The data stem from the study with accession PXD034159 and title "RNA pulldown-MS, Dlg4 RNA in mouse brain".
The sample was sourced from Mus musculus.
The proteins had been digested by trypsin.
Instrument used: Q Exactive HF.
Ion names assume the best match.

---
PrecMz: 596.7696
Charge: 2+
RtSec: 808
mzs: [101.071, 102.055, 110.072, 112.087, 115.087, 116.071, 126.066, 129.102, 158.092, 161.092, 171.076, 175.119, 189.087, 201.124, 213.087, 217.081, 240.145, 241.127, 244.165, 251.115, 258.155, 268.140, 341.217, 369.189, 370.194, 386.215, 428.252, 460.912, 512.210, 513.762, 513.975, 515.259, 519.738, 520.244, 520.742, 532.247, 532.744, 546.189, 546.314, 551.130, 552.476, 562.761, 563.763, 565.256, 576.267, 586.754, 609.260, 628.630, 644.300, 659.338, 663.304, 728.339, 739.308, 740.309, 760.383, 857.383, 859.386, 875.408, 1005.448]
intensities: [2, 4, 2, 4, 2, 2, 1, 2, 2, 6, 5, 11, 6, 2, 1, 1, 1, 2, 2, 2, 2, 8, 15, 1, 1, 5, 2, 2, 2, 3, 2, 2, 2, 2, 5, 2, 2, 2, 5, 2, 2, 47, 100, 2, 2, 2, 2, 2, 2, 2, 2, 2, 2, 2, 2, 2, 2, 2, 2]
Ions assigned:
ion	m/z
y2 +PK	244.165
y3 +P	341.217
y4 +S	428.252
y7 +SSG	659.338
y8 +T	760.383
y9 +D	875.408
b2 +TS	189.087
y1-18	129.102
b2-18	171.076
a2	161.092
E immonium	102.055
Plausible peptides:
1. TSEDTSSGSPPK	90%
PTMs: none | Monoisotopic mass: 1191.5255 Da | Intensity explained: 16% | Bonds covered: 7 of 11 | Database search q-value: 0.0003 | Source protein: Apoptosis inhibitor 5 (Api5, O35841) | Location: 456-467 | Protein's organism: Mus musculus | Order not fixed by the main ion series: T1-S2, S6-G8, P11-K12